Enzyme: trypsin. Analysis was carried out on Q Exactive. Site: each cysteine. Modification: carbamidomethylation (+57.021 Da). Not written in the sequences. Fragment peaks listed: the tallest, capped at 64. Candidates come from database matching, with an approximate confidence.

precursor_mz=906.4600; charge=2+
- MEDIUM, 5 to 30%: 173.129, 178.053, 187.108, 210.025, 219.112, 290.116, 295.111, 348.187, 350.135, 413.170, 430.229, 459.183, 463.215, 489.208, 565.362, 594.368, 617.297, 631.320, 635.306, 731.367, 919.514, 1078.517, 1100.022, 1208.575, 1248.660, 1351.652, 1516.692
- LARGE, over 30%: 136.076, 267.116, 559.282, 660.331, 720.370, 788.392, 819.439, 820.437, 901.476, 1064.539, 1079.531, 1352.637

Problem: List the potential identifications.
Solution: SVVDYALYIGATPNNSK
Probability correct: 99%

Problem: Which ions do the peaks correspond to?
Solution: Imm-Y = 136.076, b2+ = 187.108, y3+ = 348.187, DYA internal = 350.135, DYAL internal = 463.215, y5+ = 559.282, b6-H2O+ = 617.297, b6+ = 635.306, y6+ = 660.331, y7+ = 731.367, y8+ = 788.392, y9+ = 901.476, y10+ = 1064.539, y12+ = 1248.660

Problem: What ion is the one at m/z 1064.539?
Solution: The identity of the m/z 1064.539 peak is y10+: the last 10 residues (YIGATPNNSK), charge 1+.

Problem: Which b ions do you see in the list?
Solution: b2 and b6.

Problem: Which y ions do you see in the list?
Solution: y3, y5, y6, y7, y8, y9, y10 and y12.

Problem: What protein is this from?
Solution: Multifunctional protein pyr-1 (pyr-1, Q18990), residues 1539 to 1555.